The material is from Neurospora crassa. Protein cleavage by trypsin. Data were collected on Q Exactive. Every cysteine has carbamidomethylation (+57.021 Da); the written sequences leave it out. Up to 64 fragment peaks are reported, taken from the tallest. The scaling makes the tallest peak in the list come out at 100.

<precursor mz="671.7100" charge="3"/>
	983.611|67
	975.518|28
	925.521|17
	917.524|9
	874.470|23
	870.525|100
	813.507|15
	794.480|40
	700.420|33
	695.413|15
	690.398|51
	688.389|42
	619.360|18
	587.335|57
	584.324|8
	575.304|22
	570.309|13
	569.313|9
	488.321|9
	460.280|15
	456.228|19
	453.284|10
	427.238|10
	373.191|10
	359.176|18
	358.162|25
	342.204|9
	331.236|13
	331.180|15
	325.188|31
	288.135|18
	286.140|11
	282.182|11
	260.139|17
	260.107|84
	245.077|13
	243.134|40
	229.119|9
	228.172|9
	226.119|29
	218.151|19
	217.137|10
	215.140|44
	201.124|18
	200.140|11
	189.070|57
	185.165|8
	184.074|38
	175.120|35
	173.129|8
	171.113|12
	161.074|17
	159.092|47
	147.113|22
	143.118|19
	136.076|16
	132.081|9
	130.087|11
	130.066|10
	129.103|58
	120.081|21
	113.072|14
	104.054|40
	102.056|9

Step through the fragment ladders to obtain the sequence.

The precursor is at m/z 671.7100, its charge is 3+, and its neutral mass is 2012.108 Da.

y series, read from the C-terminus, starting from water plus a proton (19.018):
y1 147.113: +128.095 = K
y2 218.151: +71.038 = A
y3 331.236: +113.085 = L/I
y4 460.280: +129.044 = E
y5 575.304: +115.024 = D
y6 688.389: +113.085 = L/I
y7 874.470: +186.081 = W
y8 975.518: +101.048 = T
The whole peptide (MH+) lies 1037.60 above the last y ion, matching a gap, left open

Starting from a proton (1.007), the b series reads from the N-terminus:
b2 243.134: +242.127 = tentatively E + L/I, or K + N, order unknown
b3 342.204: +99.070 = V
b? 695.413: +353.209 = a gap, left open
b? 794.480: +99.067 = V
b? 925.521: +131.041 = M

b 925.521 plus y 975.518 differs from the neutral mass plus two protons by 113.08 = L/I

Combined: [gap 242.127]V[gap 353.209]VMLTWLDELAK. These steps give only the mass of each gap. Read L as L or I.

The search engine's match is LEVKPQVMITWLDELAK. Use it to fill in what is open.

LE accounts for the 242.127 gap (calc. 242.127).
KPQ accounts for the 353.209 gap (calc. 353.206).
Calculated mass 2012.102 Da; observed 2012.108 Da.

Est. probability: 0.99
Fragment assignments:
- y1, 147.113
- y2, 218.151
- y3, 331.236
- y4, 460.280
- y5, 575.304
- y6, 688.389
- y7, 874.470
- y8, 975.518
- b2, 243.134
- b3, 342.204
- b6, 695.413
- b7, 794.480
- b8, 925.521
- y1-18, 129.103
- y1-17, 130.087
- y2-18, 200.140
- y2-17, 201.124
- a2, 215.140
- int. PQV, 325.188
- int. LDE, 358.162
- int. QVM, 359.176
- int. VKPQ, 453.284
- int. PQVM, 456.228
- int. PQVMI, 569.313
- imm. E, 102.056
- imm. M, 104.054
- imm. W, 159.092